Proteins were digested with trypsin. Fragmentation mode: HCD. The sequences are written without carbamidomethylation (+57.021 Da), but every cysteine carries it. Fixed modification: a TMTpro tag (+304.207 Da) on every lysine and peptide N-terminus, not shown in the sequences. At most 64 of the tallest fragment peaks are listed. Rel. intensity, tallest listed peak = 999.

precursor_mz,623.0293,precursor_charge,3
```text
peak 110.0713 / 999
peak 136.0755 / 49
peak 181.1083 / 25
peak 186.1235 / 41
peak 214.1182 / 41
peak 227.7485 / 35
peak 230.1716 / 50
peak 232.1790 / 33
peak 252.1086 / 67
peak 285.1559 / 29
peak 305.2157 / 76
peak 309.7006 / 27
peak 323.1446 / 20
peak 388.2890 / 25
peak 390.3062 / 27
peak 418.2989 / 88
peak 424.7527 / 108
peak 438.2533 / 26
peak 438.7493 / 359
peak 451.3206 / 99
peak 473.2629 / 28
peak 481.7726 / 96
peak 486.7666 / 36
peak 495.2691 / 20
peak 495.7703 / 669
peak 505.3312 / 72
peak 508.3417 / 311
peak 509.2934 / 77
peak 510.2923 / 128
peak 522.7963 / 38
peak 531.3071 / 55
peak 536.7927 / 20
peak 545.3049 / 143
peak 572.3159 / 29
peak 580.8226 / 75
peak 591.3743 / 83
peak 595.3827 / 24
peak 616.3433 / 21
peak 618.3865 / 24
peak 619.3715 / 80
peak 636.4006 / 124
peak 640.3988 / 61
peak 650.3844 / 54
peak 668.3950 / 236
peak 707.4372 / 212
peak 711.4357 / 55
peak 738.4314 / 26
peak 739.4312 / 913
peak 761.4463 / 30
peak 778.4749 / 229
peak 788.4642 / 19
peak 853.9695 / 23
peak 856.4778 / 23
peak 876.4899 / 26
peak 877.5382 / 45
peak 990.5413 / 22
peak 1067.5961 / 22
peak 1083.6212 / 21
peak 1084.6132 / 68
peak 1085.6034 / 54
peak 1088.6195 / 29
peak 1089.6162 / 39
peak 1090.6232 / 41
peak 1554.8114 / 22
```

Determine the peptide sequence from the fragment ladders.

Precursor m/z 623.0293 at 3+ works out to 1866.066 Da neutral mass.

The y series is read from the C-terminus and starts from water plus a proton (19.018):
y1 451.3206: +432.3028 = K(+304.21)
y2 508.3417: +57.0211 = G
y3 636.4006: +128.0589 = Q
y4 707.4372: +71.0366 = A
y5 778.4749: +71.0377 = A
y6 877.5382: +99.0633 = V
The last y ion falls 989.54 short of MH+, which corresponds to an open gap

b ions, from the N-terminus, starting at a proton (1.007):
b1 418.2989: +417.2916 = L/I with the terminal +304.21
b2 505.3312: +87.0323 = S
b3 668.3950: +163.0638 = Y
b4 739.4312: +71.0362 = A
b5 876.4899: +137.0587 = H
b6 990.5413: +114.0514 = N

Record: peptide ISYAHNVAAQGK, matched; mass 1866.061 Da, calculated. Note that the steps do not separate L from I.

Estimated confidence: 99%
Interpreted peaks: imm H (110.0713), b4 (739.4312), b6^2 (495.7703), b5^2 (438.7493), y2 (508.3417), b3 (668.3950), y5 (778.4749), y4 (707.4372), b7^2 (545.3049), y3 (636.4006), y1 (451.3206), b1 (418.2989), y3-NH3 (619.3715), intact tag (305.2157), b8^2 (580.8226), b2 (505.3312), internal-HN (252.1086), a3 (640.3988), a4 (711.4357), b3-H2O (650.3844), imm Y (136.0755), y6 (877.5382), internal-NV-CO (186.1235), internal-NV (214.1182), b6-H2O^2 (486.7666), y5-NH3 (761.4463), b8-NH3^2 (572.3159), internal-NVA (285.1559), a1 (390.3062), b5 (876.4899), y3-H2O (618.3865), b6 (990.5413), b9^2 (616.3433), internal-AHN (323.1446), b7-NH3^2 (536.7927)